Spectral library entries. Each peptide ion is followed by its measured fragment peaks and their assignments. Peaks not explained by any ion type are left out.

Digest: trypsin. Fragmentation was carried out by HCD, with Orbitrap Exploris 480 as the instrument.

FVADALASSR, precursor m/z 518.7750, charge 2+
790.405:100% y8
120.081:90% imm. F
219.149:77% a2
604.341:35% y6
719.367:25% y7
247.144:21% b2
420.220:16% y4
175.119:15% y1
157.133:14% internal-AL-CO
533.306:13% y5
258.109:9% internal-ADA
143.118:9% internal-VA-CO
889.473:8% y9
185.128:6% internal-AL
171.113:6% internal-VA
159.076:6% internal-AS
772.391:5% y8-H2O
349.183:5% y3
Chance of being right: 0.99

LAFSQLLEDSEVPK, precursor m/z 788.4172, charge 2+
244.166:100% y2
120.081:94% imm. F
916.461:46% y8
185.128:43% b2
1029.545:33% y9
803.377:32% y7
157.133:26% a2
1244.636:22% y11
674.337:17% y6
129.102:15% y1-H2O
559.309:15% y5
147.113:13% y1
216.098:13% internal-SQ
343.234:13% y3
226.155:13% y2-H2O
332.197:13% b3
363.166:12% internal-FSQ
235.108:11% internal-FS
329.182:11% internal-SQL
547.286:11% b5
345.156:9% internal-FSQ-H2O
1140.581:8% y10-NH3
1157.605:8% y10
476.250:7% internal-FSQL
660.372:7% b6
207.113:7% internal-FS-CO
1391.704:7% y12
311.171:6% internal-SQL-H2O
461.151:6% internal-EDSE
332.108:6% internal-EDS
219.113:6% internal-AF
Chance of being right: 0.99